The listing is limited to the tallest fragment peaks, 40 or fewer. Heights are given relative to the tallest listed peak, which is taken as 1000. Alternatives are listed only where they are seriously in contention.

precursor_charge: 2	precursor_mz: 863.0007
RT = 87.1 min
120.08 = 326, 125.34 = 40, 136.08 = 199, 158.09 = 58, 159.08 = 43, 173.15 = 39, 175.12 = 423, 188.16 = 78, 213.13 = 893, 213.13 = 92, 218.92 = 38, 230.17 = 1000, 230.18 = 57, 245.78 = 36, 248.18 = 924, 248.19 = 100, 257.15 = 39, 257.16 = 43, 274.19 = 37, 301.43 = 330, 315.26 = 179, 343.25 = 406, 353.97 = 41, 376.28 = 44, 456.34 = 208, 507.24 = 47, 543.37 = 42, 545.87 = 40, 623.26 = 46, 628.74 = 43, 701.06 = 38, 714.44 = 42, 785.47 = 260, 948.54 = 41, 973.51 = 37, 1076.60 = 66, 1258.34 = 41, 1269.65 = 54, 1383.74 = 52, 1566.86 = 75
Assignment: [TMT6plex]-LISNGAYGAVYLVR
Match probability: 99%
Modified residues: a TMT 6/10/11-plex tag on the N-terminus
Molecular formula: C77[13C]4H130N19[15N]O21
Calculated mass: 1723.9824 Da
Precursor mass error: +2.6 ppm
Bond coverage: 9 of 13
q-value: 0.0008
Order taken from the database: N4-G5, G8-A9, V10-L12
Peak annotations:
mz,ion
230.17,whole tag
175.12,y1
343.25,b1
785.47,b6
456.34,b2
136.08,Imm-Y
315.26,a1
1076.60,b9
158.09,y1-NH3
1269.65,y12
257.16,y2-NH3
543.37,b3
714.44,b5
948.54,b7
274.19,y2

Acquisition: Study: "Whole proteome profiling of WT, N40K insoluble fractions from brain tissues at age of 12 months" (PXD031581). The sample derives from Mus musculus. Experimental condition: run type: fraction series; material: hippocampus; time: 12 months of age; extract: RIPA-insoluble fraction (8 M urea, 2% SDS); tmt mix: wild type and N40K transgenic; fraction: 29. The peptides come from proteins digested with trypsin. Instrument used: Q Exactive HF. Fragmentation used: HCD.